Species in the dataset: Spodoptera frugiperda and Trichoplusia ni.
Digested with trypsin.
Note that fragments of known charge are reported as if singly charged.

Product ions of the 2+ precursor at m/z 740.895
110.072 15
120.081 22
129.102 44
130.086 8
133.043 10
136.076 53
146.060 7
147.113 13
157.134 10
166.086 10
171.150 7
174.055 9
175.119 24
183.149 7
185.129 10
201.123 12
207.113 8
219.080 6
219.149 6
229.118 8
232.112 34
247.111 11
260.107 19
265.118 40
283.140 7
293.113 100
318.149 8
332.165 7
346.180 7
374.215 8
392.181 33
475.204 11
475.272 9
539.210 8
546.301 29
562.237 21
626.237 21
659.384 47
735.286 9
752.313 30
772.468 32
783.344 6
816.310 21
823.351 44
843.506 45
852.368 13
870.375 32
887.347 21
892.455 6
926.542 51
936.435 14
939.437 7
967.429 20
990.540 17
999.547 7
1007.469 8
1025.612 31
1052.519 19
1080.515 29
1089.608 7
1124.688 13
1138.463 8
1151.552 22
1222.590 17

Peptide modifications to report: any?
Yep: oxidation on M5.

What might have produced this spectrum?
- YEVVM[Oxidation]AIIATAQR (prob. 0.99)

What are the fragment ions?
136.076 → Imm-Y
175.119 → y(1)
265.118 → a(2)
293.113 → b(2)
318.149 → int(VM[Oxidation]A)
332.165 → int(M[Oxidation]AI)
346.180 → int(VVM[Oxidation])
374.215 → y(3)
392.181 → b(3)
546.301 → y(5)
659.384 → y(6)
772.468 → y(7)
843.506 → y(8)
926.542 → y(9)-CH4SO
990.540 → y(9)
1025.612 → y(10)-CH4SO
1089.608 → y(10)

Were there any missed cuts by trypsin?
Zero missed sites.

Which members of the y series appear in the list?
y1, y3, y5, y6, y7, y8, y9 and y10.